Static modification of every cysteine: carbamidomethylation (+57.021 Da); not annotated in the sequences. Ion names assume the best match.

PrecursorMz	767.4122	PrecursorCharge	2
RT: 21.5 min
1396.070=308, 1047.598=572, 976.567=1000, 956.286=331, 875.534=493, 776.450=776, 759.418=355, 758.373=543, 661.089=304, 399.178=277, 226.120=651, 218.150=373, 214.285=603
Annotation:
y2	218.15
y7	776.45
y8	875.53
y9	976.57
y10	1047.60
b7	758.37
y7-NH3	759.42
b2-H2O	226.12
Suggested sequence: DKNEATVSTGK(lac)IAK
Conf.: 35%
Other possibilities: something else, probability 65%

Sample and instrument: The biological source of the sample is Homo sapiens. The proteins had been digested by trypsin. Tandem mass spectra were obtained on Q Exactive HF by means of HCD fragmentation.